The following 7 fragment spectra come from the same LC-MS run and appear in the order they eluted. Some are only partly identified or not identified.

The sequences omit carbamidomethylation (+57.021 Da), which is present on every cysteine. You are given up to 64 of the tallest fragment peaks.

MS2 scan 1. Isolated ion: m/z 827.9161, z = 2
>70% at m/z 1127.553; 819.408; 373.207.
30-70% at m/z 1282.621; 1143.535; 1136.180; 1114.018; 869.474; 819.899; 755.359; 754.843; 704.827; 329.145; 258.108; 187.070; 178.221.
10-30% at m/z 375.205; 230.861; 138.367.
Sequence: DAAAAKEEAPKAEPEK (very likely, 90%)
Peaks accounted for: y3 at 373.207; y8 at 869.474; y10 at 1127.553; b2 at 187.070; b3 at 258.108; b4 at 329.145; b13 at 1282.621; parent-NH3++ at 819.408

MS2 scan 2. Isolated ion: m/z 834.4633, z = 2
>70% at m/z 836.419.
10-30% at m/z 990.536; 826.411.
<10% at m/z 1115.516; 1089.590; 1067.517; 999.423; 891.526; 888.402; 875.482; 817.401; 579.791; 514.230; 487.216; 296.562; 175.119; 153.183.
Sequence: no reliable match

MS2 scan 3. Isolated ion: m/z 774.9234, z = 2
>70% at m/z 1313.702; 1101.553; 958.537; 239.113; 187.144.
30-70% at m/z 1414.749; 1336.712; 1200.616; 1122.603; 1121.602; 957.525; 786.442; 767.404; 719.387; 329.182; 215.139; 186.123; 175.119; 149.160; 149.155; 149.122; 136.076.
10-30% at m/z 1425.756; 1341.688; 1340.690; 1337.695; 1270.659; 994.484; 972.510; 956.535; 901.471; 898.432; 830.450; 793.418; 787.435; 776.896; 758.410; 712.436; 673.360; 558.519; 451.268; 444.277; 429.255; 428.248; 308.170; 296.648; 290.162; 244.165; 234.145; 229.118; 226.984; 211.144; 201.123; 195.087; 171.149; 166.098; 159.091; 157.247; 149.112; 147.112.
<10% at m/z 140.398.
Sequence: unassigned

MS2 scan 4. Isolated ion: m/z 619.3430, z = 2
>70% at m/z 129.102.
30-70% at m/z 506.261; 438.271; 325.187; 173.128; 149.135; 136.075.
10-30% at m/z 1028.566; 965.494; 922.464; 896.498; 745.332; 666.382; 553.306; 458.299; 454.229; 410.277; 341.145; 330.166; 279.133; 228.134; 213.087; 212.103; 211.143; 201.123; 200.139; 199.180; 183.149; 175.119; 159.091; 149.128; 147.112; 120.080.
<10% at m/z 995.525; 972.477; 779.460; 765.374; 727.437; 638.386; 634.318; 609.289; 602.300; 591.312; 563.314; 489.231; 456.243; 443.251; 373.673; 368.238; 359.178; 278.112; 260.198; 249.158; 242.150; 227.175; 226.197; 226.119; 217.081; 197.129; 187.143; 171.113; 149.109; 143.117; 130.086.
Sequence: unassigned

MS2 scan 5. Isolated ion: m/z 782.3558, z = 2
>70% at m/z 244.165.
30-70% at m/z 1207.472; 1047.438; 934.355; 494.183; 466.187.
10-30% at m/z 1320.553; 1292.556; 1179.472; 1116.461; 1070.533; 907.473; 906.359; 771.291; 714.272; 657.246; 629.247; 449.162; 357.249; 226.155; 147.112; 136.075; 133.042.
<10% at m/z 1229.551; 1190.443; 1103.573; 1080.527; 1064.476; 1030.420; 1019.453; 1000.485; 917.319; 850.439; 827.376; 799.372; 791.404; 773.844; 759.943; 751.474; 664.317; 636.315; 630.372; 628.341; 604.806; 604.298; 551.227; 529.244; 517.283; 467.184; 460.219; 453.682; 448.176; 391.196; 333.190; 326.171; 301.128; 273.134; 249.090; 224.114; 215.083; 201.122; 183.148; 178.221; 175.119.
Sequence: no reliable match

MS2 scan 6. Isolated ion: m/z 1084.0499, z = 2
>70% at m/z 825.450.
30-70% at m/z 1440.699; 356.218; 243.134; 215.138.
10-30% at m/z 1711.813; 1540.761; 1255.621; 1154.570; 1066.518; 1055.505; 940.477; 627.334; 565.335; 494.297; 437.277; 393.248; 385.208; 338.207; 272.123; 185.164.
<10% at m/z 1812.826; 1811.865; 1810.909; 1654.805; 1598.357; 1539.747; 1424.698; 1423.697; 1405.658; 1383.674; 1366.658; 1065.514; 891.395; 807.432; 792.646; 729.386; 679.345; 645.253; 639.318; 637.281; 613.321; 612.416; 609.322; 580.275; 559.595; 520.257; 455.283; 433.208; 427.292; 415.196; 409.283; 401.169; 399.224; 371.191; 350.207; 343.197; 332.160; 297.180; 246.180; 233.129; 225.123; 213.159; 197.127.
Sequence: not identified
Several fragments fit a peptide of similar m/z: EILVGDVGQTVDDPYATFVK/2 at m/z 1083.55, with b2 at 243.134; y2 at 246.180; b3 at 356.218; y3 at 393.248; b4 at 455.283; y4 at 494.297; y5 at 565.335; b6 at 627.334; y7 at 825.450; y8 at 940.477; y9 at 1055.505; y10 at 1154.570; y11 at 1255.621; y12 at 1383.674; y13 at 1440.699; y15 at 1654.805; y16 at 1711.813

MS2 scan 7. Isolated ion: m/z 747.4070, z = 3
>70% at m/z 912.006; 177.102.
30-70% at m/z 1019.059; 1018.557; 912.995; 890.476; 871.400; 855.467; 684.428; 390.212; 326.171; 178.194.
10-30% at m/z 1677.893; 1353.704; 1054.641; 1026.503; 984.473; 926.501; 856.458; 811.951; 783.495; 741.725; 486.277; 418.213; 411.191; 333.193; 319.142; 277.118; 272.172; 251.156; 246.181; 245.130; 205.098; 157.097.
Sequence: no confident match

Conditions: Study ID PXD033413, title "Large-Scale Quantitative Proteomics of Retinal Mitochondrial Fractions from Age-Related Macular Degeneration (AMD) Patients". Sample from Homo sapiens. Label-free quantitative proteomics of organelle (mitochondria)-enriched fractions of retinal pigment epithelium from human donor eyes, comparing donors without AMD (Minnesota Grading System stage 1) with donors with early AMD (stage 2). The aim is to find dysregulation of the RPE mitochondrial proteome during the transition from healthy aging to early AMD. Experimental condition: material: retinal pigment epithelium, organelle-enriched fraction; clinical group: no AMD (Minnesota Grading System stage 1). Digestion: trypsin. What were the spectra measured on? Orbitrap Fusion Lumos.